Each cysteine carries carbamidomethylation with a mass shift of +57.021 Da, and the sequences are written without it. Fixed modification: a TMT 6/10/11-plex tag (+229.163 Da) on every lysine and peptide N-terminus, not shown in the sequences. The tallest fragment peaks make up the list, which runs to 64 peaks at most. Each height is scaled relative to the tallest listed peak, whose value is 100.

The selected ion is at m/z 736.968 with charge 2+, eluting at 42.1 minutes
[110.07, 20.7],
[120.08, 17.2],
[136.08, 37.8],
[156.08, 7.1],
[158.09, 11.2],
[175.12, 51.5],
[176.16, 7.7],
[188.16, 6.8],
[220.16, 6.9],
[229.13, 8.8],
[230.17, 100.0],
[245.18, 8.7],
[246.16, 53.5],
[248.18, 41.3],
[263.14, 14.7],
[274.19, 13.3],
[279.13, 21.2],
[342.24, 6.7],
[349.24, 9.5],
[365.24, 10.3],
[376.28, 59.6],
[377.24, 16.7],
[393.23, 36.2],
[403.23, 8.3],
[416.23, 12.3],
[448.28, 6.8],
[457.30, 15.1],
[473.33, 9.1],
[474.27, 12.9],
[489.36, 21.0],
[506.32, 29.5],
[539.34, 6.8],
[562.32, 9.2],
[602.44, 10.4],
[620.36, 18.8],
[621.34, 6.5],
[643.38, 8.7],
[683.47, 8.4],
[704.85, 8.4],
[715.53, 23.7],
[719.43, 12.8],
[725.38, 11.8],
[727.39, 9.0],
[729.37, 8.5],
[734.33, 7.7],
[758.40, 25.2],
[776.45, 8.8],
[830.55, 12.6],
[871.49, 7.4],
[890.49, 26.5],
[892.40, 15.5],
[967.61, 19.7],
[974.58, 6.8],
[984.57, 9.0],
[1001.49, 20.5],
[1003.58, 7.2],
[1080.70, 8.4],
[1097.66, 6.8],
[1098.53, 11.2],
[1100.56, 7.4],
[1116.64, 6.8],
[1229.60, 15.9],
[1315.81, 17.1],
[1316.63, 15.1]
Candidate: YIHDLLLK (confidence 0.99)
Calculated mass: 1471.9168 Da
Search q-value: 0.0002
Protein match: Phosphate starvation-inducible protein PhoH (DQK91_19915, A0A6P1ZCR4)
Protein's organism: Oceanidesulfovibrio marinus
Precursor neutral mass: 1471.921 Da
Fragment ions:
[110.07, 20.7] imm(H),
[120.08, 17.2] ?,
[136.08, 37.8] imm(Y),
[156.08, 7.1] ?,
[158.09, 11.2] ?,
[175.12, 51.5] ?,
[176.16, 7.7] ?,
[188.16, 6.8] ?,
[220.16, 6.9] ?,
[229.13, 8.8] ?,
[230.17, 100.0] tag ion,
[245.18, 8.7] ?,
[246.16, 53.5] ?,
[248.18, 41.3] ?,
[263.14, 14.7] ?,
[274.19, 13.3] ?,
[279.13, 21.2] ?,
[342.24, 6.7] ?,
[349.24, 9.5] ?,
[365.24, 10.3] a1,
[376.28, 59.6] y1,
[377.24, 16.7] ?,
[393.23, 36.2] b1,
[403.23, 8.3] ?,
[416.23, 12.3] ?,
[448.28, 6.8] ?,
[457.30, 15.1] ?,
[473.33, 9.1] ?,
[474.27, 12.9] ?,
[489.36, 21.0] y2,
[506.32, 29.5] b2,
[539.34, 6.8] ?,
[562.32, 9.2] ?,
[602.44, 10.4] y3,
[620.36, 18.8] ?,
[621.34, 6.5] ?,
[643.38, 8.7] b3,
[683.47, 8.4] ?,
[704.85, 8.4] ?,
[715.53, 23.7] y4,
[719.43, 12.8] ?,
[725.38, 11.8] ?,
[727.39, 9.0] ?,
[729.37, 8.5] ?,
[734.33, 7.7] ?,
[758.40, 25.2] b4,
[776.45, 8.8] ?,
[830.55, 12.6] y5,
[871.49, 7.4] b5,
[890.49, 26.5] ?,
[892.40, 15.5] ?,
[967.61, 19.7] y6,
[974.58, 6.8] ?,
[984.57, 9.0] b6,
[1001.49, 20.5] ?,
[1003.58, 7.2] ?,
[1080.70, 8.4] y7,
[1097.66, 6.8] b7,
[1098.53, 11.2] ?,
[1100.56, 7.4] ?,
[1116.64, 6.8] ?,
[1229.60, 15.9] ?,
[1315.81, 17.1] ?,
[1316.63, 15.1] ?
Probable co-eluting peptide: FANYFEVEAR (2+), giving y1 175.12, y2 246.16, b2 448.28, y4 474.27, b3 562.32, b4 725.38, b6 1001.49, y9 1098.53, b7 1100.56, b8 1229.60

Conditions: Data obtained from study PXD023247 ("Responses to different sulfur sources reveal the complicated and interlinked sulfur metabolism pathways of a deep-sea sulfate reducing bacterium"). Sample organism: Oceanidesulfovibrio marinus. Sample details: run type: fraction series; strain: CS1; material: cells. For digestion, trypsin was used. MS2 spectra: HCD, acquired on Q Exactive Plus.